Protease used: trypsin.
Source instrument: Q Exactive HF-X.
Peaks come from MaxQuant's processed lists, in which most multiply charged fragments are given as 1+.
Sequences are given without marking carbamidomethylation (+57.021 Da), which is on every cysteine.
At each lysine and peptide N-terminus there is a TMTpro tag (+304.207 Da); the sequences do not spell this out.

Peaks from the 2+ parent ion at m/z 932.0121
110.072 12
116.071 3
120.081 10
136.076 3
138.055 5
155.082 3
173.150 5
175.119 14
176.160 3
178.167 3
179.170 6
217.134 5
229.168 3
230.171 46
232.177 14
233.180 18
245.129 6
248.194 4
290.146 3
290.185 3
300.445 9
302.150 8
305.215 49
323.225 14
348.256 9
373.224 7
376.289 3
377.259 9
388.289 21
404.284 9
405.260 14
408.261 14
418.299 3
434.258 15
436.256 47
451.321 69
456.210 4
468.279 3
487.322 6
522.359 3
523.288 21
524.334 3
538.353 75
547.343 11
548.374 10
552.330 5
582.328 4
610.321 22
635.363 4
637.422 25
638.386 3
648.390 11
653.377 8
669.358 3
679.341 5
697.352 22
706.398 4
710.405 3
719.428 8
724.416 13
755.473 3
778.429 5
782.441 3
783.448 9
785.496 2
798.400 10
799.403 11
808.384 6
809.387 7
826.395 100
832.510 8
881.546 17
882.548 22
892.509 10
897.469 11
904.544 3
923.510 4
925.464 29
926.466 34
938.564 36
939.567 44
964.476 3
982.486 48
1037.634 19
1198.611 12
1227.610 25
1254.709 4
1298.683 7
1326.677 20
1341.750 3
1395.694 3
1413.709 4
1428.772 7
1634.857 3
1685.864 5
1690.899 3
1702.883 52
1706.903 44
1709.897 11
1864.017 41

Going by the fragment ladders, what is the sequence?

A neutral mass of 1862.010 Da follows from the precursor at m/z 932.0121 with charge 2+.

y ladder, read from the C-terminal end, beginning with water plus a proton (19.018):
y1 451.321: +432.303 = K(+304.21)
y2 538.353: +87.032 = S
y3 637.422: +99.069 = V
y5 881.546: +244.124 = tentatively F + P, or L/I + M, order unknown
y6 938.564: +57.018 = G
y7 1037.634: +99.070 = V
Whole peptide (MH+) minus the last y ion: 825.38 = a stretch of undetermined residues

Start at 1.007 (a proton) and follow the b series from the N-terminus:
b1 436.256: +435.249 = M with the terminal +304.21
b2 523.288: +87.032 = S
b3 610.321: +87.033 = S
b4 697.352: +87.031 = S
b5 826.395: +129.043 = E
b6 925.464: +99.069 = V
b7 982.486: +57.022 = G

Putting the steps together: MSSSEVG[244.124 Da]VSK. This is not a full sequence.

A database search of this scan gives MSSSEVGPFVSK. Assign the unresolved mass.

The gap of 244.124 is PF, calculated 244.121.
Calculated mass 1862.010 Da; observed 1862.010 Da.

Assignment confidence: 99%
Peak annotations: 120.081 = F immonium, 155.082 = GP internal, 217.134 = PF-CO internal, 245.129 = PF internal, 302.150 = GPF internal, 305.215 = tag ion, 408.261 = a1, 436.256 = b1, 451.321 = y1, 523.288 = b2, 538.353 = y2, 582.328 = a3, 610.321 = b3, 637.422 = y3, 669.358 = a4, 679.341 = b4-H2O, 697.352 = b4, 798.400 = a5, 808.384 = b5-H2O, 826.395 = b5, 881.546 = y5, 897.469 = a6, 923.510 = prec-NH3^2, 925.464 = b6, 926.466 = b6 M+1, 938.564 = y6, 964.476 = b7-H2O, 982.486 = b7, 1037.634 = y7